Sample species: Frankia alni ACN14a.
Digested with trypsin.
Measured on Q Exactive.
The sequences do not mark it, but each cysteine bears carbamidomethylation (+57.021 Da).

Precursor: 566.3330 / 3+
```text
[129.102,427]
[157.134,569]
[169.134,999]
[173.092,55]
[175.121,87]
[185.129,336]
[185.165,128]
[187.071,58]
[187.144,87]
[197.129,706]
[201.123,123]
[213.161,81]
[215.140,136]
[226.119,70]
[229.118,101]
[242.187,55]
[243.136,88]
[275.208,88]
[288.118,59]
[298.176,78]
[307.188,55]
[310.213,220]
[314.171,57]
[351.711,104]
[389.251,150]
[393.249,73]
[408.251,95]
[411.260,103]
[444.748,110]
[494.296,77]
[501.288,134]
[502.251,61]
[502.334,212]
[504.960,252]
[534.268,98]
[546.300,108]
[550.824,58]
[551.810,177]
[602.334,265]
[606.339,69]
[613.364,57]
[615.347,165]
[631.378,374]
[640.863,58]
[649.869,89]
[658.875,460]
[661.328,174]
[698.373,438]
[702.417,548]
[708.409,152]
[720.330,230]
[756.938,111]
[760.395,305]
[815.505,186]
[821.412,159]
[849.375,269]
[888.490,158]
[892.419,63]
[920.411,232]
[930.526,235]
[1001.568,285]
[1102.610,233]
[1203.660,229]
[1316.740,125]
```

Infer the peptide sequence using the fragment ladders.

The precursor is at m/z 566.3330, its charge is 3+, and its neutral mass is 1695.977 Da.

y series, C-terminal end first, starting from the mass of water plus a proton (19.018):
y2 275.208: +256.190 = a mass that would fit K + K
y3 389.251: +114.043 = N
y4 502.334: +113.083 = L/I
y5 631.378: +129.044 = E
y6 702.417: +71.039 = A
y7 815.505: +113.088 = L/I
y8 930.526: +115.021 = D
y9 1001.568: +71.042 = A
y10 1102.610: +101.042 = T
y11 1203.660: +101.050 = T
y12 1316.740: +113.080 = L/I
Going from the last y ion to the whole peptide (MH+): 380.24 = a gap, left open

Putting the steps together: [gap 380.24]LTTADLAELN[gap 256.190]. This is not a full sequence. Each L may be isoleucine.

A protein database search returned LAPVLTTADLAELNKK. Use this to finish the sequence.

- LAPV: calculated 380.242, observed 380.24
- KK: calculated 256.190, observed 256.190
The peptide's calculated mass is 1695.977 Da.

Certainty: very high
Assignments:
129.102 → y1-H2O
157.134 → a2
169.134 → internal-PV-CO
173.092 → internal-TA
185.129 → b2
185.165 → internal-VL-CO
187.071 → internal-AD
187.144 → internal-LT-CO
197.129 → internal-PV
201.123 → internal-DL-CO
213.161 → internal-VL
215.140 → internal-LT
229.118 → internal-DL
243.136 → internal-EL
275.208 → y2
288.118 → internal-TAD
307.188 → y5-H2O++
310.213 → internal-PVL
314.171 → internal-LAE
351.711 → y6++
389.251 → y3
408.251 → y7++
411.260 → internal-PVLT
501.288 → y9++
502.334 → y4
504.960 → y14+++
551.810 → y10++
602.334 → y11++
613.364 → y5-H2O
631.378 → y5
649.869 → y12-H2O++
658.875 → y12++
702.417 → y6
708.409 → y13++
756.938 → y14++
815.505 → y7
930.526 → y8
1001.568 → y9
1102.610 → y10
1203.660 → y11
1316.740 → y12